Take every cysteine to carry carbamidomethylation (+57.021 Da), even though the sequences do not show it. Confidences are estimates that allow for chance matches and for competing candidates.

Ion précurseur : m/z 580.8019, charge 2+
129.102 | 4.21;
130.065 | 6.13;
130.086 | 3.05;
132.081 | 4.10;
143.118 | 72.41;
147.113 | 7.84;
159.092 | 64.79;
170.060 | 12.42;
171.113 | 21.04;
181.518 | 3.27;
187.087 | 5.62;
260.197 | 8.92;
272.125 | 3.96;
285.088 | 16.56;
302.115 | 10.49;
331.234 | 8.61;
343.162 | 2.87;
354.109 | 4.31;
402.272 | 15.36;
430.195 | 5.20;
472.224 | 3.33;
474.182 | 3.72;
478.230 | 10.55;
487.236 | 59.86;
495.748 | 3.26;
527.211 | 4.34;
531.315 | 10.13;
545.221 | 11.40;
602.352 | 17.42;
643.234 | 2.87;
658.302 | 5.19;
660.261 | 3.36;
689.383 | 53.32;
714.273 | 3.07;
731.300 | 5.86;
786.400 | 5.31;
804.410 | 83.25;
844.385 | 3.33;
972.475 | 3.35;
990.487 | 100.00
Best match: AVWDSAEAALK
Estimated confidence: high
Mods: none | Formula: C52H81N13O17 | Monoisotopic mass: 1159.5873 Da | Error: +1.6 ppm | Explained intensity: 83% | Cleavages seen: 9 of 10 | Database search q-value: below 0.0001 | Measured neutral mass: 1159.589 Da | Residues whose order the peaks leave open: A1-V2
Peak assignments:
m/z 129.102: y1-H2O
m/z 130.086: y1-NH3
m/z 143.118: a2
m/z 147.113: y1
m/z 159.092: W immonium
m/z 171.113: b2
m/z 260.197: y2
m/z 272.125: internal-AEA
m/z 302.115: internal-WD
m/z 331.234: y3
m/z 343.162: internal-AEAA
m/z 402.272: y4
m/z 472.224: b4
m/z 487.236: y9-NH3(2+)
m/z 495.748: y9(2+)
m/z 531.315: y5
m/z 602.352: y6
m/z 689.383: y7
m/z 786.400: y8-H2O
m/z 804.410: y8
m/z 972.475: y9-H2O
m/z 990.487: y9

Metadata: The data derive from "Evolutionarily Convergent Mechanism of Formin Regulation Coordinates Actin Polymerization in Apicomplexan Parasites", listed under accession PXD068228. Organism of origin: Toxoplasma gondii ME49. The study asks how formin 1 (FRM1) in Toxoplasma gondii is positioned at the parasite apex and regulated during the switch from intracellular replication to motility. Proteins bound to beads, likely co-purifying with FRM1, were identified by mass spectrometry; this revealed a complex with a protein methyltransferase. Recorded for this sample: strain: ME49; extract: in-gel tryptic digest. The proteins underwent trypsin digestion. The instrument in this experiment was Orbitrap Eclipse.